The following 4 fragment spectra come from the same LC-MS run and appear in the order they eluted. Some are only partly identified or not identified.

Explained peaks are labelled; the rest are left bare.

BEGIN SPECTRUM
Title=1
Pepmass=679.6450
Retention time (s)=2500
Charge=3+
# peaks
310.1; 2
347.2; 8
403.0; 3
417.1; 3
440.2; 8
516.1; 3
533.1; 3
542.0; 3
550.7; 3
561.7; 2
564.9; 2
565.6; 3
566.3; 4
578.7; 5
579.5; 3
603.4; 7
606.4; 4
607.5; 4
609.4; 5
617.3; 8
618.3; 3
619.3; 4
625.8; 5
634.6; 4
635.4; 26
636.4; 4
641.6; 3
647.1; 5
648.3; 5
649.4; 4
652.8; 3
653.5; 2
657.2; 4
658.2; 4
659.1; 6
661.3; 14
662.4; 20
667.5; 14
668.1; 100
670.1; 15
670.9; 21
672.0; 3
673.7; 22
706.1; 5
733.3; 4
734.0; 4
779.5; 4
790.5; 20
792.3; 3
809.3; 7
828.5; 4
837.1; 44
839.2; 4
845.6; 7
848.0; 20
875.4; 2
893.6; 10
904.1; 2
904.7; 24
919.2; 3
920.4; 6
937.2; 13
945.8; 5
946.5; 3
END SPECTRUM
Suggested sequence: no confident match

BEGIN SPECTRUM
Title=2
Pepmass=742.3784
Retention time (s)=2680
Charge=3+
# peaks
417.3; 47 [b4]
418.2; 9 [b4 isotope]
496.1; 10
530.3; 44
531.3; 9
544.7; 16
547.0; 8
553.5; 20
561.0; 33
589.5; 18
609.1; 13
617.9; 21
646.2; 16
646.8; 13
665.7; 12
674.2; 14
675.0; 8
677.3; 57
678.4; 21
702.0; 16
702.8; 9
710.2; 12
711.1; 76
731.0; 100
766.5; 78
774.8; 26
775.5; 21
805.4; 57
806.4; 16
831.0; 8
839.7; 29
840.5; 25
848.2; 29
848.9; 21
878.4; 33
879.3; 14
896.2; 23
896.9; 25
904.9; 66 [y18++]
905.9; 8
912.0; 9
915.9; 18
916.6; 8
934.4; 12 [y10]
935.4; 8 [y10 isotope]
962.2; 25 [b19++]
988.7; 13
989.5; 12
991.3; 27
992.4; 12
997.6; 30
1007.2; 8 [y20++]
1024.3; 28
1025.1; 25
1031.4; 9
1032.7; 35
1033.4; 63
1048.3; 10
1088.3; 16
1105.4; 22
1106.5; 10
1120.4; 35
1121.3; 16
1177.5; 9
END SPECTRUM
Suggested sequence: VIM[Oxidation]GEEVEPVGLMTGSGVVGVK and a sodium ion in place of a proton (+21.982 Da), position not fixed by the fragments, probability 30%

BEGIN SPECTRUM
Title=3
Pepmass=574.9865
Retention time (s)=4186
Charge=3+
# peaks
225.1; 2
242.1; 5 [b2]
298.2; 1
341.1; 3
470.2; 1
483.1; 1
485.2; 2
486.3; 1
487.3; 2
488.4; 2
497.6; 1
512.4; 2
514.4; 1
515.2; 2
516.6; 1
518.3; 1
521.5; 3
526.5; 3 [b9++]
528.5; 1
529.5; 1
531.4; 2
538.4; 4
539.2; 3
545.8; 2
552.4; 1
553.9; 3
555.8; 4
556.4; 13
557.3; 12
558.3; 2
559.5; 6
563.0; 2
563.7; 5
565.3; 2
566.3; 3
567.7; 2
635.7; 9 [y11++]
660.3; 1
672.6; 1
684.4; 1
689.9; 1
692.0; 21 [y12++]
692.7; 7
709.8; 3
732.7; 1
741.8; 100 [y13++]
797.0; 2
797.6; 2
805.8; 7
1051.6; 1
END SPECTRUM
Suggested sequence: IQVIDISM[Oxidation]ILAEAIR, carrying a sodium ion in place of a proton (+21.982 Da) at an undetermined site, probability 90%

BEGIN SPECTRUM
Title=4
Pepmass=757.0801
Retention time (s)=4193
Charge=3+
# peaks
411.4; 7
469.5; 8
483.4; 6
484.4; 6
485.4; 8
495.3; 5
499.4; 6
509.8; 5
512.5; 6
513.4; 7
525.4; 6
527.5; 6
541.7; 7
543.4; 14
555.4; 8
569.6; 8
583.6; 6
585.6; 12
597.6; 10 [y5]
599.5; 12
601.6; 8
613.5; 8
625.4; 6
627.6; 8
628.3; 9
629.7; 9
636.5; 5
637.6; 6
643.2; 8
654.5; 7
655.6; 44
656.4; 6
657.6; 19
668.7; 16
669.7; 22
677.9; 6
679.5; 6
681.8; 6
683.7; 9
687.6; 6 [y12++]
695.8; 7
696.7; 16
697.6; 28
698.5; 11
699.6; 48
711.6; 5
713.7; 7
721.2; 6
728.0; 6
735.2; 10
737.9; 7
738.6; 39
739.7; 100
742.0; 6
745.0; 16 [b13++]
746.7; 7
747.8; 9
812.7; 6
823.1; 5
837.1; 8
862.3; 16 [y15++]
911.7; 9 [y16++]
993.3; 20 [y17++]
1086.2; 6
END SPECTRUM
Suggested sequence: VGQYVVDLTSFEQLALPVLR + a sodium ion in place of a proton (+21.982 Da) (site open), probability 40%

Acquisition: Sampled organism(s): Homo sapiens. The study maps protein interaction partners of ANKRD55, the product of an autoimmune risk gene. FLAG-tagged ANKRD55 isoform 001 was overexpressed in HEK293 cells and immunoprecipitated from total protein extracts and sucrose-gradient-purified nuclear extracts. The immunoprecipitates were compared with mock immunoprecipitates from untransfected cells in three independent experiments, using spectral counting. Experimental condition: strain: HEK293; material: cells; genotype: overexpression of FLAG-ANKRD55 isoform 001; extract: total protein extract, FLAG immunoprecipitate; method: nanoLC-MS/MS, LTQ Orbitrap XL, DDA CID. Proteins were proteolysed with trypsin. Peptides were fragmented with CID. MS2 resolution: low (0.5 m/z tolerance).